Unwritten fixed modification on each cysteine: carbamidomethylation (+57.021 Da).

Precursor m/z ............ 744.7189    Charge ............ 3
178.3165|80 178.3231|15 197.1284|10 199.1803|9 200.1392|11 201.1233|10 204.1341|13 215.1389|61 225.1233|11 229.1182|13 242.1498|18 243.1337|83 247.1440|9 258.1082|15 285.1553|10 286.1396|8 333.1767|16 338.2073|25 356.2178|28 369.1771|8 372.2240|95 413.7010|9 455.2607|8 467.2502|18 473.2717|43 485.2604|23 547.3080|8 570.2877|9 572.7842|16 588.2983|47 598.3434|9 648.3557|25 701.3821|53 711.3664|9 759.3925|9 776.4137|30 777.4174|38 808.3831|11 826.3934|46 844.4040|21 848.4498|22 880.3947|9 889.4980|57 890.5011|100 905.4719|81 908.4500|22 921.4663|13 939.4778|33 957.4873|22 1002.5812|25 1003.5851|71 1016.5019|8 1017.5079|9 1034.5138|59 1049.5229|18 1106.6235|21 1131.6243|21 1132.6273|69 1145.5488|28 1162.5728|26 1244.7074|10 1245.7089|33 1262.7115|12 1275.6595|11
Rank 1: LDGTVADATLLQEGFLDTPAGK [99%]
Formula: C98H158N24O35 | Precursor error: +1.2 ppm | Explained intensity: 40% | Bonds covered: 13 of 21 | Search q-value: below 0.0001 | Precursor neutral mass: 2231.135 Da | Residues whose order the peaks leave open: L1-D2, T4-T9, P19-A20, G21-K22
Assigned peaks:
201.1233,a2
204.1341,y2
229.1182,b2
258.1082,ADA internal
286.1396,b3
369.1771,b4-H2O
372.2240,y4
455.2607,y5-H2O
473.2717,y5
570.2877,y6-H2O
572.7842,y11-H2O 2+
588.2983,y6
701.3821,y7
826.3934,b9-H2O
844.4040,b9
848.4498,y8
905.4719,y9
939.4778,b10-H2O
957.4873,b10
1016.5019,y10-H2O
1017.5079,y10-H2O isotope
1034.5138,y10
1145.5488,y11-NH3
1162.5728,y11
1275.6595,y12
Probable co-eluting peptide: ELLEILQTTLGEK, 2+, precursor 743.92. Ions: b2 243.1337, y3 333.1767, b3 356.2178, b4 485.2604, y5 547.3080, b5 598.3434, y6 648.3557, y7 776.4137, y8 889.4980, y9 1002.5812, y10 1131.6243, y11 1244.7074

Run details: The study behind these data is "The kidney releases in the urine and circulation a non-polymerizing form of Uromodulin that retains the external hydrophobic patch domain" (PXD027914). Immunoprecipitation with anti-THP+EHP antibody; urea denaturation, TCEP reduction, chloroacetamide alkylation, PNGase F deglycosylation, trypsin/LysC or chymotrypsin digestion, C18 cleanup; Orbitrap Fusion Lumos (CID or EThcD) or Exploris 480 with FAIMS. Recorded for this sample: organism: Homo sapiens; method: Orbitrap Fusion Lumos, trypsin digest, EThcD. Digestion: trypsin. The spectra were recorded with HCD fragmentation.